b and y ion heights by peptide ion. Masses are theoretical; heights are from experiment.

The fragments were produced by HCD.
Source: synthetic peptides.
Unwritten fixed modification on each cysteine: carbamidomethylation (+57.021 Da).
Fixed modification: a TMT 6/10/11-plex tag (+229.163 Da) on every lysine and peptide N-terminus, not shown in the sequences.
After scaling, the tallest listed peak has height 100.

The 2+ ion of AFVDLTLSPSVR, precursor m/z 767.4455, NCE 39
- m/z 175.12 I 55 <y1>
- m/z 274.19 I 6 <y2>
- m/z 301.21 I 72 <b1>
- m/z 361.22 I 2 <y3>
- m/z 448.28 I 56 <b2>
- m/z 458.27 I 27 <y4>
- m/z 545.30 I 14 <y5>
- m/z 547.34 I 23 <b3>
- m/z 658.39 I 11 <y6>
- m/z 662.37 I 100 <b4>
- m/z 759.44 I 17 <y7>
- m/z 775.46 I 30 <b5>
- m/z 872.52 I 78 <y8>
- m/z 876.50 I 33 <b6>
- m/z 987.55 I 25 <y9>
- m/z 989.59 I 13 <b7>
- m/z 1076.62 I 16 <b8>
- m/z 1086.62 I 17 <y10>
- m/z 1233.68 I 25 <y11>
- m/z 1260.70 I 2 <b10>

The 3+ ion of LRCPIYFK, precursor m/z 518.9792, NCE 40
- m/z 250.18 I 49 <b2++>
- m/z 262.18 I 3 <y2++>
- m/z 330.20 I 20 <b3++>
- m/z 343.25 I 14 <b1>
- m/z 343.71 I 1 <y3++>
- m/z 376.28 I 71 <y1>
- m/z 378.72 I 20 <b4++>
- m/z 400.25 I 2 <y4++>
- m/z 435.27 I 24 <b5++>
- m/z 499.36 I 20 <b2>
- m/z 516.80 I 20 <b6++>
- m/z 523.34 I 92 <y2>
- m/z 590.33 I 6 <b7++>
- m/z 659.39 I 2 <b3>
- m/z 686.41 I 100 <y3>
- m/z 756.44 I 3 <b4>
- m/z 799.49 I 13 <y4>
- m/z 869.52 I 11 <b5>
- m/z 896.54 I 27 <y5>
- m/z 1032.59 I 10 <b6>
- m/z 1056.57 I 8 <y6>
- m/z 1179.65 I 5 <b7>

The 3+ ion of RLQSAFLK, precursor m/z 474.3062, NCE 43
- m/z 193.64 I 26 <b1++>
- m/z 314.21 I 15 <b3++>
- m/z 357.73 I 19 <b4++>
- m/z 376.28 I 100 <y1>
- m/z 386.27 I 25 <b1>
- m/z 393.25 I 22 <b5++>
- m/z 466.78 I 12 <b6++>
- m/z 489.36 I 63 <y2>
- m/z 499.36 I 35 <b2>
- m/z 627.41 I 6 <b3>
- m/z 636.43 I 21 <y3>
- m/z 707.47 I 9 <y4>
- m/z 714.45 I 11 <b4>
- m/z 785.48 I 18 <b5>
- m/z 794.50 I 5 <y5>
- m/z 932.55 I 11 <b6>